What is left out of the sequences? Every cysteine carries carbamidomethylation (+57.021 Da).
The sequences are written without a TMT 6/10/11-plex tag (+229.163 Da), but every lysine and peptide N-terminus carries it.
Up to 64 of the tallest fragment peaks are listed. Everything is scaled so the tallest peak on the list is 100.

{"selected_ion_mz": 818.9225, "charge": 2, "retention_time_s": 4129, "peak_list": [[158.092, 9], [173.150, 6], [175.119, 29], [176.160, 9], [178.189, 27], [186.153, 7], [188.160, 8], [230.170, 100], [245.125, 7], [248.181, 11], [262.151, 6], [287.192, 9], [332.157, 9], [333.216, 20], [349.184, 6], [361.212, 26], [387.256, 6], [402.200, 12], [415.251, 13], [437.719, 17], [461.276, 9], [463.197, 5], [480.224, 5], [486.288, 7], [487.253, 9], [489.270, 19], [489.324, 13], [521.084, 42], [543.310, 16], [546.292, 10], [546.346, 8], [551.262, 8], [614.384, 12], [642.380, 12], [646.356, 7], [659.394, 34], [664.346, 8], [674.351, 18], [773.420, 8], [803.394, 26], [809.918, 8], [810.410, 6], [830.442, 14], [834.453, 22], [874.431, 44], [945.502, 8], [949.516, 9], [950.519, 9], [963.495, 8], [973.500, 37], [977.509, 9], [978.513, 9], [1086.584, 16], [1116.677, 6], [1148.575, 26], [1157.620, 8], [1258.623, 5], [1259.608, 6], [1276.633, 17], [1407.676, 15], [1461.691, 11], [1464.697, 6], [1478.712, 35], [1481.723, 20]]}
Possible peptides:
1) MQGQEAVLAMSSR [0.99]
Monoisotopic mass: 1635.8276 Da
Intensity explained: 56%
Cleavages seen: 12 of 12
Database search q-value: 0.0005
From protein: Splicing factor 3B subunit 3 (SF3B3, Q15393)
Residues: 706-718
Organism: Homo sapiens
Measured neutral mass: 1635.830 Da
Residues whose order the peaks leave open: none
Annotation: y1 175.12, y2 262.15, y3 349.18, y4 480.22, y5 551.26, y6 664.35, y8 834.45, y9 963.50, y11 1148.58, y12 1276.63, b1 361.21, b2 489.27, b3 546.29, b4 674.35, b5 803.39, b6 874.43, b7 973.50, b8 1086.58, b9 1157.62, y1-NH3 158.09, y2-NH3 245.13, y3-NH3 332.16, y4-NH3 463.20, y12-H2O 1258.62, y12-NH3 1259.61, a1 333.22, a2 461.28, a4 646.36, a7 945.50, parent-H2O++ 809.92, parent-NH3++ 810.41, tag ion 230.17

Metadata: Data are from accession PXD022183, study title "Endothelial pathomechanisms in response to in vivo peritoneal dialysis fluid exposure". The sample is from Homo sapiens. Protease: trypsin. Tandem mass spectra were obtained on Q Exactive by means of HCD fragmentation.